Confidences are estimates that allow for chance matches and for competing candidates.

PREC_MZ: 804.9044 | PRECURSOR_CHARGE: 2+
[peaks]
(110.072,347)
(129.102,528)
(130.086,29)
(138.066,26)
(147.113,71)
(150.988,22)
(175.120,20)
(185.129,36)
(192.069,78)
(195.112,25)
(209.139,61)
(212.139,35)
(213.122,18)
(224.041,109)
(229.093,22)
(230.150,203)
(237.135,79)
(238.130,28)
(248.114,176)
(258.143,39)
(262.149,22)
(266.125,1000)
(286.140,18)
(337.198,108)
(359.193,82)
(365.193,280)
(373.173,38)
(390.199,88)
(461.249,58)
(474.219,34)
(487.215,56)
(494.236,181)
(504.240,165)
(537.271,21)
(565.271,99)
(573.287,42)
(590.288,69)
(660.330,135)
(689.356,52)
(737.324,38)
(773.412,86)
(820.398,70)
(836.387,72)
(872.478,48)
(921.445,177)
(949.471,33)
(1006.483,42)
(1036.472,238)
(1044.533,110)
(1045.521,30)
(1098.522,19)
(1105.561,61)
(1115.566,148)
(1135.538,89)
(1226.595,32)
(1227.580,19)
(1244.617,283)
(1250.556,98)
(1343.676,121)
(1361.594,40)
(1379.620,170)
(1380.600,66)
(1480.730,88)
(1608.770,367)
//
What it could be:
#1 GAHVEAGDVLGVNNEK | very high, 99%
PTMs: none; Chemical formula: C67H109N21O25; Precursor error: +2.4 ppm; Matched intensity: 67%; Backbone bonds with an ion: 12 of 15; Protein: Methionyl-tRNA formyltransferase (fmt, P94463); Protein positions: 301-316; Taxon: Bacillus subtilis; Residues the ladder does not order: G1-A2, G7-D8, N14-E15
Fragment annotation: immonium H at 110.07, y1-H2O at 129.10, y1-NH3 at 130.09, y1 at 147.11, internal HV-CO at 209.14, internal NN at 229.09, internal HV at 237.14, a3 at 238.13, b3-H2O at 248.11, y2-H2O at 258.14, b3 at 266.13, a4 at 337.20, b4 at 365.19, y3-NH3 at 373.17, y3 at 390.20, y4-NH3 at 487.22, b5 at 494.24, y4 at 504.24, b6 at 565.27, y6 at 660.33, b8 at 737.32, y7 at 773.41, b9 at 836.39, y8 at 872.48, b10 at 949.47, b11 at 1006.48, y10 at 1044.53, b12 at 1105.56, y11 at 1115.57, y12-H2O at 1226.60, y12-NH3 at 1227.58, y12 at 1244.62, y13 at 1343.68, y14 at 1480.73

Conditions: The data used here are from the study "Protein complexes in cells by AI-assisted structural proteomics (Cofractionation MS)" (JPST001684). The sample material stems from Bacillus subtilis subsp. subtilis str. 168. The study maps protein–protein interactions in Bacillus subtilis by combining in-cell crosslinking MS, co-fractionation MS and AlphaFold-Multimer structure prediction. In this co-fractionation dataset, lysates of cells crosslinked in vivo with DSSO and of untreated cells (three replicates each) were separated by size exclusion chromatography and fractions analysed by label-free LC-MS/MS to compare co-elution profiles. Experimental condition: strain: 168. The proteins had been digested by trypsin. What were the spectra measured on? Q Exactive.